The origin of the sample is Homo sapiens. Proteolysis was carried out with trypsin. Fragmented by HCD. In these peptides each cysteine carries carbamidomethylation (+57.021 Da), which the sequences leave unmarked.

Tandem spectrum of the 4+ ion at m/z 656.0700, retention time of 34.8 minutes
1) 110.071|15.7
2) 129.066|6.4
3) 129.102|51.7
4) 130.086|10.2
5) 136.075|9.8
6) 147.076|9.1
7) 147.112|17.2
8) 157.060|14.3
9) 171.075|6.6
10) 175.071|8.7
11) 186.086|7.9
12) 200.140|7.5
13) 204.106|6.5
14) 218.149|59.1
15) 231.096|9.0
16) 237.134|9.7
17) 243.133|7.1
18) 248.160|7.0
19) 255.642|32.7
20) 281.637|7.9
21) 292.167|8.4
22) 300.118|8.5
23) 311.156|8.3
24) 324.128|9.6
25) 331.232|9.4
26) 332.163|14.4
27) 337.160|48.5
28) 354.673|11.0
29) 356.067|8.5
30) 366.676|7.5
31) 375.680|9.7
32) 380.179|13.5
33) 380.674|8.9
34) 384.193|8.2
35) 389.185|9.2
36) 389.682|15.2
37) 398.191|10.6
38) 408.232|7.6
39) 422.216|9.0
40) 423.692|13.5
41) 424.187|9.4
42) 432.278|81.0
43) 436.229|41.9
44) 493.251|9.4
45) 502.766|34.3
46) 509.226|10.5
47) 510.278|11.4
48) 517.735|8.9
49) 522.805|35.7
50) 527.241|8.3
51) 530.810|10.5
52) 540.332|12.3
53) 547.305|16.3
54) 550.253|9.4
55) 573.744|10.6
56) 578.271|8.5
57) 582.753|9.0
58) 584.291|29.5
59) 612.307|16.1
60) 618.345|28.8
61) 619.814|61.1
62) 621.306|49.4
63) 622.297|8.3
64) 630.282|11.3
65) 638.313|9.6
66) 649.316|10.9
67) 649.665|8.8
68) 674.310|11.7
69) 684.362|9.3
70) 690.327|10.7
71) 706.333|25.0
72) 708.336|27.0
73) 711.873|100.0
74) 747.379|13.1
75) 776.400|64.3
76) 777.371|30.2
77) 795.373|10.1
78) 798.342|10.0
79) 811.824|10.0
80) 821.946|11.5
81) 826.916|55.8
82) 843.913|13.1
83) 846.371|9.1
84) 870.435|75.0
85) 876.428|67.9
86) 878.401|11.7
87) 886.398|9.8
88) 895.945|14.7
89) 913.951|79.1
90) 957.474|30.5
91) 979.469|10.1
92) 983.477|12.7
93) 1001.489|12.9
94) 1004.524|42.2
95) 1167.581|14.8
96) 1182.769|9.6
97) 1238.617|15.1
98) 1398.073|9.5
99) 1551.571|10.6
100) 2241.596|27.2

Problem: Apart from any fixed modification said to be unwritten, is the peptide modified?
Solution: Yes, the following: deamidation on N21.

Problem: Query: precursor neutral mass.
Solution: 2620.251 Da, i.e. (m/z − 1.00728) × 4.

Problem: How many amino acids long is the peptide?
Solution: The peptide is 25 residues long.

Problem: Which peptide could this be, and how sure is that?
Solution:
#1 AQHVGQSSSSTELAAYKEEAN(+0.98)TIAK (near certain, 99%)

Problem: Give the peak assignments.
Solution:
110.071 → immonium H
129.102 → y1-H2O
130.086 → y1-NH3
136.075 → immonium Y
147.076 → internal SS-CO
147.112 → y1
157.060 → internal SS-H2O
175.071 → internal SS
186.086 → internal GQ
200.140 → y2-H2O
218.149 → y2
231.096 → internal TE
237.134 → internal HV
243.133 → internal EL
292.167 → internal YK
311.156 → b6++
331.232 → y3
337.160 → b3
354.673 → b7++
389.185 → b8-H2O++
389.682 → b8-NH3++
398.191 → b8++
408.232 → a4
422.216 → internal QHVG
432.278 → y4
436.229 → b4
493.251 → b5
502.766 → y9++
547.305 → y5
550.253 → internal YKEE
584.291 → y10++
618.345 → y6
619.814 → y11++
621.306 → b6
638.313 → y24++++
690.327 → b7-H2O
708.336 → b7
711.873 → y13++
747.379 → y7
776.400 → y14++
777.371 → b8-H2O
795.373 → b8
826.916 → y15++
870.435 → y16++
876.428 → y8
913.951 → y17++
957.474 → y18++
1004.524 → y9
1167.581 → y10
1238.617 → y11